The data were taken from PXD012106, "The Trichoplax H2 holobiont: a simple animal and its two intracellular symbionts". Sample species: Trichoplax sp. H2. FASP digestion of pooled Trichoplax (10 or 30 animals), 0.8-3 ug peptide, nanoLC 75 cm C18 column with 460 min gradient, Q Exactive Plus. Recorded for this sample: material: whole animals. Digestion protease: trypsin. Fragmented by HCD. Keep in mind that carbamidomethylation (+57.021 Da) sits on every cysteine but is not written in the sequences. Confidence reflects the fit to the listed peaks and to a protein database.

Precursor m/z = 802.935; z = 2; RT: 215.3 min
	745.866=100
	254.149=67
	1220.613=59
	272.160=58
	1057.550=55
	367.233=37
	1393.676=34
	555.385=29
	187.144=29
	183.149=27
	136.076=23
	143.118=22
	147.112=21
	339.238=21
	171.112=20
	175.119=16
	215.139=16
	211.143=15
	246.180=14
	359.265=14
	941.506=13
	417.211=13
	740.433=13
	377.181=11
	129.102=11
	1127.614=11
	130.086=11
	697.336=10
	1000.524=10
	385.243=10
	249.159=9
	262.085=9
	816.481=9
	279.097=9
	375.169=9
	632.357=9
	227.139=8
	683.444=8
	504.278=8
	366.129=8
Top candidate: GLTIYGSDDQPVLVK
Conf.: 0.90
PTMs: none | Chemical formula: C72H117N17O24 | Theoretical neutral mass: 1603.8457 Da | Backbone bonds with an ion: 10 of 14 | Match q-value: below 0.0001 | Measured neutral mass: 1603.855 Da | Stretches of unproven order: G1-L2, S7-D9, P11-V12
Peak identities: {"b3-H2O": 254.149, "y11": 1220.613, "b3": 272.160, "y10": 1057.550, "b4-H2O": 367.233, "y5": 555.385, "int(LT-CO)": 187.144, "imm Y": 136.076, "a2": 143.118, "y1": 147.112, "b2": 171.112, "int(LT)": 215.139, "y2": 246.180, "y3": 359.265, "y1-H2O": 129.102, "y1-NH3": 130.086, "y9": 1000.524, "b4": 385.243, "y6": 683.444}